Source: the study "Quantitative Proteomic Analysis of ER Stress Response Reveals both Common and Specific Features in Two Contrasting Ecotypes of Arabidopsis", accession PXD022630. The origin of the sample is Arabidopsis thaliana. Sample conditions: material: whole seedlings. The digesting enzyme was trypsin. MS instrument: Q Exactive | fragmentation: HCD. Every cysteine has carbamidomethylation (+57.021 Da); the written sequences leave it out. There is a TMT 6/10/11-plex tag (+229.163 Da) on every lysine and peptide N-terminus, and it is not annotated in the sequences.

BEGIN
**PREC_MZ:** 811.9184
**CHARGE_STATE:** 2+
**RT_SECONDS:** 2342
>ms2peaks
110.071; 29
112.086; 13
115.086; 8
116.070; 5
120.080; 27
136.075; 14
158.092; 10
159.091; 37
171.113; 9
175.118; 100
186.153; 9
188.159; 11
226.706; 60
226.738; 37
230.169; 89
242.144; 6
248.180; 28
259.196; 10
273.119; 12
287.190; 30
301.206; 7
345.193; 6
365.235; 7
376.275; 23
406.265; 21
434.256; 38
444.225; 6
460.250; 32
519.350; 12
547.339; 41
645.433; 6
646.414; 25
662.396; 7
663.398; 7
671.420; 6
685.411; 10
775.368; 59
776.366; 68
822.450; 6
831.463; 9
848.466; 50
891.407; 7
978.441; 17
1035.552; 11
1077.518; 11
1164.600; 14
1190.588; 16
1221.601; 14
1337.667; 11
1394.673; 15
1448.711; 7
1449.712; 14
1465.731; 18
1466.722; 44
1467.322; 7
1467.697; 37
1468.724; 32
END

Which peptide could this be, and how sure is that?
GFLVSDWEGLDR
Probability: 99%

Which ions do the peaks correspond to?
* 112.086 = immonium R-NH3
* 120.080 = immonium F
* 158.092 = y(1)-NH3
* 159.091 = immonium W
* 171.113 = GL internal
* 175.118 = y(1)
* 230.169 = intact tag
* 259.196 = a(1)
* 273.119 = y(2)-NH3
* 287.190 = b(1)
* 406.265 = a(2)
* 434.256 = b(2)
* 460.250 = y(4)
* 519.350 = a(3)
* 547.339 = b(3)
* 646.414 = b(4)
* 775.368 = y(6)
* 848.466 = b(6)
* 1448.711 = b(11)